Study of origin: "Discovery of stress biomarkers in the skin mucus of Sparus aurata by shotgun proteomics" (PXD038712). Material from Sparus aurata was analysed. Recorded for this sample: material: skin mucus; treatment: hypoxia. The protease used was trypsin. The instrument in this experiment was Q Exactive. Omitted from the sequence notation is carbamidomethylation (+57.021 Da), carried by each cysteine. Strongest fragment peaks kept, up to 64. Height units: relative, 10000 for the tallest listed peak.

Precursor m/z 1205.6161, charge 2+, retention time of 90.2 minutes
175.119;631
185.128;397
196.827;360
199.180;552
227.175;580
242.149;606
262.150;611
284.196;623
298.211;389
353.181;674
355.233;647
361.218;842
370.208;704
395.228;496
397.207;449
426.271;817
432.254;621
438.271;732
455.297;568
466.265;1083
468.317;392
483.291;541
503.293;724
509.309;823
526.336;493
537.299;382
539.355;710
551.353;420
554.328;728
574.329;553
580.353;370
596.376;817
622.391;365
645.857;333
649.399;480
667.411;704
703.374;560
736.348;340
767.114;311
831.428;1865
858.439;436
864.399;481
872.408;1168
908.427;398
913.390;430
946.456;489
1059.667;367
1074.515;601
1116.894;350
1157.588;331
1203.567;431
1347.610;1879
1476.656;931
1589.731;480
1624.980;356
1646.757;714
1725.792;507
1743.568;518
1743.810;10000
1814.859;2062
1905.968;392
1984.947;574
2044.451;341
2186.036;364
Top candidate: LLAQGLAPGLEGSEQDQEAAAVSR
Confidence: 99%
Mods: none; Molecular formula: C101H168N30O38; Monoisotopic mass: 2409.2136 Da; Explained intensity: 71%; Bond coverage: 21 of 23; Protein match: Clustered mitochondria protein homolog (si:ch211-166a6.5, A0A671VX12); Protein positions: 469-492; Taxon: Sparus aurata; Measured neutral mass: 2409.218 Da
Identified fragments:
175.119;631 y1
185.128;397 internal LA
196.827;360 ?
199.180;552 a2
227.175;580 b2
242.149;606 internal GLA
262.150;611 y2
284.196;623 ?
298.211;389 b3
353.181;674 ?
355.233;647 ?
361.218;842 y3
370.208;704 internal LAQG
395.228;496 ?
397.207;449 internal PGLE
426.271;817 b4
432.254;621 y4
438.271;732 ?
455.297;568 a5
466.265;1083 b5-NH3
468.317;392 ?
483.291;541 b5
503.293;724 y5
509.309;823 ?
526.336;493 ?
537.299;382 ?
539.355;710 ?
551.353;420 ?
554.328;728 ?
574.329;553 y6
580.353;370 ?
596.376;817 b6
622.391;365 ?
645.857;333 ?
649.399;480 b7-H2O
667.411;704 b7
703.374;560 y7
736.348;340 ?
767.114;311 ?
831.428;1865 y8
858.439;436 ?
864.399;481 ?
872.408;1168 y17++
908.427;398 ?
913.390;430 ?
946.456;489 y9
1059.667;367 ?
1074.515;601 y10
1116.894;350 ?
1157.588;331 ?
1203.567;431 y11
1347.610;1879 y13
1476.656;931 y14
1589.731;480 y15
1624.980;356 ?
1646.757;714 y16
1725.792;507 y17-H2O
1743.568;518 ?
1743.810;10000 y17
1814.859;2062 y18
1905.968;392 ?
1984.947;574 y20
2044.451;341 ?
2186.036;364 ?